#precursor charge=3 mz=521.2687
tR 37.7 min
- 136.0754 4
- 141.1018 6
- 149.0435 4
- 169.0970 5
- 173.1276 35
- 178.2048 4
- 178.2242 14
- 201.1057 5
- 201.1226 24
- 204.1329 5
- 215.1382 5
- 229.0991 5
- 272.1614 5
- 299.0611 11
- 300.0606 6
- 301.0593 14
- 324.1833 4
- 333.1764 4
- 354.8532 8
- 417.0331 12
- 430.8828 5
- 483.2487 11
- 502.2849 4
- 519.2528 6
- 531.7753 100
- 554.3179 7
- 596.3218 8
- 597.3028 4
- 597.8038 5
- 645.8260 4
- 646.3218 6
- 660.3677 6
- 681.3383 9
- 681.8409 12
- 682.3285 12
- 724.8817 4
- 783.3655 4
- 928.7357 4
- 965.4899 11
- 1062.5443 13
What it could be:
1. TVAPMPPAQDHK(+114.04)R, probability 0.90
Mods: a diglycine remnant of ubiquitin on K12 | Chemical formula: C66H108N22O20S | Matched intensity: 65% | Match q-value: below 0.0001 | Protein: Trifunctional purine biosynthetic protein adenosine-3 (GART, P22102) | Residues: 208-220 | Organism: Homo sapiens | Order not fixed by the main ion series: T1-V2, P4-M5, P7-D10, H11-R13
Explained peaks:
- 136.0754 4 n/a
- 141.1018 6 internal-AP-CO
- 149.0435 4 n/a
- 169.0970 5 internal-AP
- 173.1276 35 a2
- 178.2048 4 n/a
- 178.2242 14 n/a
- 201.1057 5 internal-PM-CO
- 201.1226 24 b2
- 204.1329 5 n/a
- 215.1382 5 n/a
- 229.0991 5 internal-PM
- 272.1614 5 b3
- 299.0611 11 n/a
- 300.0606 6 n/a
- 301.0593 14 n/a
- 324.1833 4 n/a
- 333.1764 4 n/a
- 354.8532 8 n/a
- 417.0331 12 n/a
- 430.8828 5 y10+++
- 483.2487 11 y7++
- 502.2849 4 n/a
- 519.2528 6 n/a
- 531.7753 100 y8++
- 554.3179 7 y3
- 596.3218 8 n/a
- 597.3028 4 b6
- 597.8038 5 n/a
- 645.8260 4 y10++
- 646.3218 6 y10++ 13C
- 660.3677 6 n/a
- 681.3383 9 y11++
- 681.8409 12 y11++ 13C
- 682.3285 12 n/a
- 724.8817 4 n/a
- 783.3655 4 n/a
- 928.7357 4 n/a
- 965.4899 11 y7
- 1062.5443 13 y8

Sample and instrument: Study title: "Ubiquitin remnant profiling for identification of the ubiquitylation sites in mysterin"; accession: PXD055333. Species: Homo sapiens. Sample conditions: strain: HEK293T; material: cells; genotype: mysterin wild type overexpression; extract: K-ε-GG ubiquitin remnant peptide enrichment. Digested with trypsin. MS2 spectra: HCD, acquired on Orbitrap Fusion Lumos.